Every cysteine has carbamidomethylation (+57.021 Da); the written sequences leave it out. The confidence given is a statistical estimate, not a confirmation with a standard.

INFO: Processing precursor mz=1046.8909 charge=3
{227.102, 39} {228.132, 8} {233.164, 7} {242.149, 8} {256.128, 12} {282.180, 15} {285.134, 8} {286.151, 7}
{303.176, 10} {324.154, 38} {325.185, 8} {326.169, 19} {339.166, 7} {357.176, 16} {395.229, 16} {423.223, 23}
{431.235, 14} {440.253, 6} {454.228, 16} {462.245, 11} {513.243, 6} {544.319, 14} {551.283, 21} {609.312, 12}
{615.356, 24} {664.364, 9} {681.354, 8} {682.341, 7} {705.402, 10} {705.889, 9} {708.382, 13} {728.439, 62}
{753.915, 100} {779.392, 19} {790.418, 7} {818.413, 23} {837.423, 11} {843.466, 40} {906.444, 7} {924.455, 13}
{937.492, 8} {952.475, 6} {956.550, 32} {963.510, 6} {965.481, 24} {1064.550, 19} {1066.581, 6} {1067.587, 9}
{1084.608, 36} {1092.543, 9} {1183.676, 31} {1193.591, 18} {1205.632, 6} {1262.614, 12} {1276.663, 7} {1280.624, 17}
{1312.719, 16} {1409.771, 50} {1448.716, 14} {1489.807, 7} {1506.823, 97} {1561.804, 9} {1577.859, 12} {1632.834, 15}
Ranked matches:
1. LAGDPNLHFVESPALAPPEVQIDIALQQR | 50%
2. LAGDPNLHFVESPALAPPEVQIDLALQQR | 50%
The I/L forms fit the peaks equally well.
Precursor neutral mass: 3137.651 Da
Peak labels under the best match:
| m/z | ion |
|---|---|
| 303.176 | y2 |
| 431.235 | y3 |
| 544.319 | y4 |
| 615.356 | y5 |
| 728.439 | y6 |
| 843.466 | y7 |
| 956.550 | y8 |
| 1084.608 | y9 |
| 1183.676 | y10 |
| 1312.719 | y11 |
| 1409.771 | y12 |
| 1506.823 | y13 |
| 753.915 | y13++ |
| 1577.859 | y14 |
| 242.149 | b3 |
| 357.176 | b4 |
| 454.228 | b5 |
| 681.354 | b7 |
| 818.413 | b8 |
| 965.481 | b9 |
| 1064.550 | b10 |
| 1193.591 | b11 |
| 1280.624 | b12 |
| 1448.716 | b14 |
| 1561.804 | b15 |
| 1632.834 | b16 |
| 286.151 | y2-NH3 |
| 1067.587 | y9-NH3 |
| 1489.807 | y13-NH3 |
| 339.166 | b4-H2O |
| 1262.614 | b12-H2O |
| 790.418 | a8 |
| 937.492 | a9 |
| 227.102 | internal-PE |
| 228.132 | internal-NL |
| 256.128 | internal-SPA |
| 282.180 | internal-PAL |
| 285.134 | internal-HF |
| 324.154 | internal-PPE |
| 325.185 | internal-PNL |
| 326.169 | internal-PEV |
| 423.223 | internal-PPEV |
| 462.245 | internal-PNLH |
| 513.243 | internal-HFVE |
| 551.283 | internal-PPEVQ |
| 609.312 | internal-PNLHF |
| 664.364 | internal-PPEVQI |
| 682.341 | internal-PEVQID |
| 708.382 | internal-PNLHFV |

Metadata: The digest was prepared with trypsin. Which fragmentation method? HCD.